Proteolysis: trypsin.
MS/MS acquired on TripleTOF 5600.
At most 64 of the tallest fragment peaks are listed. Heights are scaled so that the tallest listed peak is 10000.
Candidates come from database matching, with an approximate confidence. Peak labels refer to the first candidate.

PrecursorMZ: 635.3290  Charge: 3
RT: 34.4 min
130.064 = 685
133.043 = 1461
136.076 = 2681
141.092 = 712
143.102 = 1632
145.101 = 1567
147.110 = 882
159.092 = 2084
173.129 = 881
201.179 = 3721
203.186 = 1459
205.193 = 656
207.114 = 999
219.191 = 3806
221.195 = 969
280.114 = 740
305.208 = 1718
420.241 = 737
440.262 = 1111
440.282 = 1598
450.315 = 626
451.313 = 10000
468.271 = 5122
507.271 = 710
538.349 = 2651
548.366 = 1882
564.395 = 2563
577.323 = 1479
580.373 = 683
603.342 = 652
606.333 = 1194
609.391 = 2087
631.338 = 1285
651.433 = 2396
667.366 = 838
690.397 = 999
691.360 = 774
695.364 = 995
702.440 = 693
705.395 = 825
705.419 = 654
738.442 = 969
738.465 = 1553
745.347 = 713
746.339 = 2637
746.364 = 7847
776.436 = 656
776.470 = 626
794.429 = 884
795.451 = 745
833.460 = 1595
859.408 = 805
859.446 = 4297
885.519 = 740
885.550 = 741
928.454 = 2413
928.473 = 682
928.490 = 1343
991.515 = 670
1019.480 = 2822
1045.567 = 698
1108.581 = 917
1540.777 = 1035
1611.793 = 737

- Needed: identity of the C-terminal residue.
  Lysine, symbol K.

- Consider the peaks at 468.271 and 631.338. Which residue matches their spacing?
  The observed gap, 163.067, agrees with the residue mass of tyrosine (Y), 163.063.

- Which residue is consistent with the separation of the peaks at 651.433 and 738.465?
  That is a gap of 87.032, so it matches serine (S) (residue mass 87.032).

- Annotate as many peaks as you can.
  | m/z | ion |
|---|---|
| 451.31 | y1 |
| 564.40 | y2 |
| 651.43 | y3 |
| 738.47 | y4 |
| 1045.57 | y6 |
| 468.27 | b1 |
| 631.34 | b2 |
| 746.36 | b3 |
| 859.45 | b4 |
| 1019.48 | b5 |
| 440.28 | a1 |
| 603.34 | a2 |
| 133.04 | C(cam) immonium |
| 136.08 | Y immonium |

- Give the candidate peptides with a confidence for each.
  [iTRAQ8plex]-YYDLC[Carbamidomethyl]FSSLK[iTRAQ8plex]
Estimated confidence: 99%

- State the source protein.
  Pectinesterase inhibitor domain-containing protein (Ahy_B03g063663, A0A444ZXQ1), residues 41 to 50 (shared; other genes: 1).

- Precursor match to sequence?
  Theoretical m/z 635.3410; mass error -18.8 ppm.

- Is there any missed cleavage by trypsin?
  Count: 0.